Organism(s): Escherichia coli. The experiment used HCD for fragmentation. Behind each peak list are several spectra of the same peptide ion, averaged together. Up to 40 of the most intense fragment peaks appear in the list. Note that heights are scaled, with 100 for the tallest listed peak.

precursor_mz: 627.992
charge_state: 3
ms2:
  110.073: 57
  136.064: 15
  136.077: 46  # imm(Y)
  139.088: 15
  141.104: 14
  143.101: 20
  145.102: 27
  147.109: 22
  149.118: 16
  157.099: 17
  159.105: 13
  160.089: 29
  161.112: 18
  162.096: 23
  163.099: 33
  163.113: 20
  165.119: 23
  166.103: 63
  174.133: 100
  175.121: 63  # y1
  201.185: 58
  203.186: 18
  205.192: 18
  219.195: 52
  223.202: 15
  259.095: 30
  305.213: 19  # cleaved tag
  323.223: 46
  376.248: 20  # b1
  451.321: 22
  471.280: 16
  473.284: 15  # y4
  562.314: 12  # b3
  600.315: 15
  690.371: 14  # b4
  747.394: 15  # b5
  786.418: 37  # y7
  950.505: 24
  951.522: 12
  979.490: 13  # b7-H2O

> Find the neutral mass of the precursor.
Multiplying (m/z − 1.00728) by 3 gives a neutral mass of 1880.954 Da.

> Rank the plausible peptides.
  (itraq8)-AGEQGYSVPTDAINR - 99%

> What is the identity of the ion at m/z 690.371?
The annotation at m/z 690.371 is b4, which stands for the first 4 residues (AGEQ), charge 1+.

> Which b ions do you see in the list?
b1, b3, b4 and b5.